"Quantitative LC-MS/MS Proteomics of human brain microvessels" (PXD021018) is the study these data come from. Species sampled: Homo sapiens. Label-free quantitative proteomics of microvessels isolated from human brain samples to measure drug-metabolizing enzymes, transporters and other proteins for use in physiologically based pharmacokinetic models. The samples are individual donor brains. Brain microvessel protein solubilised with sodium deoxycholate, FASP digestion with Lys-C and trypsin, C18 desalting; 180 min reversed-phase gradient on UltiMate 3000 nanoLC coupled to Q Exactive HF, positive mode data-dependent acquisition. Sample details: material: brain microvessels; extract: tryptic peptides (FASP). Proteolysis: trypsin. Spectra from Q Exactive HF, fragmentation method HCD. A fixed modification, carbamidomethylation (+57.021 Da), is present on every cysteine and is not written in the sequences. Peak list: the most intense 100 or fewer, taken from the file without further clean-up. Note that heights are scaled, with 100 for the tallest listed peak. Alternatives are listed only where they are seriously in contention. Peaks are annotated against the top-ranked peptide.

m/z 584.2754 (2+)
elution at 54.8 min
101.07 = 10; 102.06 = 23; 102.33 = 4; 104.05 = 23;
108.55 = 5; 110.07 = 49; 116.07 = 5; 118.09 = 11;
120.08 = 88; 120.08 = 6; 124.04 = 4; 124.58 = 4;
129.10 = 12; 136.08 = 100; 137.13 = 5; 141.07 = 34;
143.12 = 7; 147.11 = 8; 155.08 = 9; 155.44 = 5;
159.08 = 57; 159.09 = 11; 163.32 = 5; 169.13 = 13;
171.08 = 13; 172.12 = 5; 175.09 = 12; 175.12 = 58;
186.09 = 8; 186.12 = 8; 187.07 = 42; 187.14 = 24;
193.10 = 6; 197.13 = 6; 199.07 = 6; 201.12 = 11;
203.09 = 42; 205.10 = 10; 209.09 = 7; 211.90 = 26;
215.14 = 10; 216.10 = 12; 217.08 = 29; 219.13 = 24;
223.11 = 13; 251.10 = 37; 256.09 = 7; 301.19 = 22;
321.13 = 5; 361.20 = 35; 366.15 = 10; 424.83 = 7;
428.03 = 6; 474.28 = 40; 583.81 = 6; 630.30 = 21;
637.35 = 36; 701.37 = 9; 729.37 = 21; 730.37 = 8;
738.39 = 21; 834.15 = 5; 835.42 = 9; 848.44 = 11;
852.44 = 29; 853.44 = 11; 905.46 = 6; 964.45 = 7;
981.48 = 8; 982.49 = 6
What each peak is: 102.06: Imm-E, 136.08: Imm-Y, 159.08: a2, 159.09: Imm-W, 175.12: y1, 187.07: b2, 361.20: y2, 474.28: y3, 637.35: y4, 738.39: y5, 835.42: y6-17, 852.44: y6, 853.44: y6 iso1, 964.45: y7-17, 981.48: y7, 982.49: y7 iso1
Leading candidate: GEENTYLWR [0.99]
Formula: C52H74N14O17
Precursor mass error: +0.5 ppm
Intensity explained: 39%
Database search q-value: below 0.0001
Protein's organism: Homo sapiens
Neutral mass: 1166.536 Da
Peptide ends: one end was not made by the enzyme